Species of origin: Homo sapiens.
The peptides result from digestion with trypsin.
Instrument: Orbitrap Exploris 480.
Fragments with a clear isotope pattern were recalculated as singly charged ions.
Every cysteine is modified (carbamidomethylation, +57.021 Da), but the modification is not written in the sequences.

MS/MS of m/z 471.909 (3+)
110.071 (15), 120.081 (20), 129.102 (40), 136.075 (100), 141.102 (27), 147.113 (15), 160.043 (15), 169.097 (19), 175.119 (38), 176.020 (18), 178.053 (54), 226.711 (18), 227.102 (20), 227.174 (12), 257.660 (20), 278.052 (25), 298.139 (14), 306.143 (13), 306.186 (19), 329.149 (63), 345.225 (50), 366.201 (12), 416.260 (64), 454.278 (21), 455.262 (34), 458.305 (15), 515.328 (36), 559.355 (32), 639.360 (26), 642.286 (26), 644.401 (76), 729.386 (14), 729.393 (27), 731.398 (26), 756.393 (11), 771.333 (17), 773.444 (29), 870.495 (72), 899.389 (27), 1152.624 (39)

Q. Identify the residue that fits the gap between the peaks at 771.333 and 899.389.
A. The peaks are 128.056 apart, matching glutamine (Q) with residue mass 128.059.

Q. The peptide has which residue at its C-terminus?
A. That is arginine (R).

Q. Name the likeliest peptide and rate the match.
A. LHEFDEQVAAVR
Confidence: secure, 99%

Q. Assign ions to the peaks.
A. immonium H at 110.07, immonium F at 120.08, y1 at 175.12, y3 at 345.23, y4 at 416.26, y5 at 515.33, b5 at 642.29, b6 at 771.33, b7 at 899.39

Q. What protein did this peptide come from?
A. E3 ubiquitin-protein ligase HERC2 (HERC2, O95714), residues 4639 to 4650.

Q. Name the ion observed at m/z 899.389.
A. m/z 899.389, ion b7, the first 7 residues (LHEFDEQ), charge 1+.

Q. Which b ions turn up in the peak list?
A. b5, b6 and b7.